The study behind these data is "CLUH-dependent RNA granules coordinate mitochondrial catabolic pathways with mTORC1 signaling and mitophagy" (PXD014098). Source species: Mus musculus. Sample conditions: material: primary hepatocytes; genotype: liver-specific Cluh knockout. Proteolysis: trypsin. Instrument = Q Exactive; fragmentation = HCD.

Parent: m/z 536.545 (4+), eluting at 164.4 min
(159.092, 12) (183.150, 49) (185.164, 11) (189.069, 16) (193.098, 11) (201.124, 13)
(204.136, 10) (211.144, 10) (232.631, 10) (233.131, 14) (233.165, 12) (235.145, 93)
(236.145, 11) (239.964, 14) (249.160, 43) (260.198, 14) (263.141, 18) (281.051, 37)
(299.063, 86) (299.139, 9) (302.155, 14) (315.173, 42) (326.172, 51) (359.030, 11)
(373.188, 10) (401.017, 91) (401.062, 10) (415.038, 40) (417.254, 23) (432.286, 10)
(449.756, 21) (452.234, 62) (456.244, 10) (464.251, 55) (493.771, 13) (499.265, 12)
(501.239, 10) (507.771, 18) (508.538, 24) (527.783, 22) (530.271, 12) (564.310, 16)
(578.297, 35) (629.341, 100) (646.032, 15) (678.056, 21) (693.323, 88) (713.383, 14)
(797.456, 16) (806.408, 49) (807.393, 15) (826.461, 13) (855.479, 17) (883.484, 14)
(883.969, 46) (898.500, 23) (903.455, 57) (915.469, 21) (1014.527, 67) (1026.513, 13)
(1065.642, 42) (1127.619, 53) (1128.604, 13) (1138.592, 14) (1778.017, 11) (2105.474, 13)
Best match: MGLINKEEVLLPLDNPYGK
Confidence: 99%
Modifications: none | Calculated mass: 2142.1395 Da | Share of listed intensity explained: 34% | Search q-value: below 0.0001 | From protein: Uricase (Uox, P25688) | Protein positions: 272-290 | Taxon: Mus musculus | Observed mass: 2142.151 Da | Order taken from the database: M1-G2, I4-E8, P16-Y17, G18-K19
Matched peaks:
- b2, 189.07
- y2, 204.14
- y4++, 232.63
- b3, 302.16
- int(PLD), 326.17
- y8++, 452.23
- y4, 464.25
- b9++, 507.77
- b10++, 564.31
- y5, 578.30
- y6, 693.32
- y7, 806.41
- y8, 903.46
- b8, 915.47
- b9, 1014.53
- b10, 1127.62